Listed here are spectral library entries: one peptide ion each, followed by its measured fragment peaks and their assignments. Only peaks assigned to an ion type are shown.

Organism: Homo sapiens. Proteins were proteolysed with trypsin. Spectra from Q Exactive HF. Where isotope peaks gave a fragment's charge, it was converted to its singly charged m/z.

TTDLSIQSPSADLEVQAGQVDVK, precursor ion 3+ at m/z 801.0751
147.112 <37> [y(1)]
185.092 <28> [b(2)-H2O]
186.087 <16> [int. GQ]
201.123 <56> [int. LS]
217.082 <27> [int. TD]
228.134 <58> [int. VQ]
229.116 <27> [int. DL]
246.181 <47> [y(2)]
257.124 <16> [int. QAG]
300.120 <26> [b(3)-H2O]
318.129 <45> [b(3)]
361.208 <30> [y(3)]
371.154 <55> [int. PSAD]
417.198 <16> [int. TDLS]
460.276 <23> [y(4)]
500.235 <32> [b(5)-H2O]
518.246 <18> [b(5)]
613.286 <30> [int. PSADLE]
645.355 <92> [y(6)]
716.394 <100> [y(7)]
826.436 <16> [y(8)-H2O]
827.429 <40> [y(8)-NH3]
828.413 <33> [b(8)-H2O]
844.448 <50> [y(8)]
846.418 <21> [b(8)]
943.522 <43> [y(9)]
1072.556 <33> [y(10)]
1216.562 <18> [b(12)]
Confidence: secure, 99%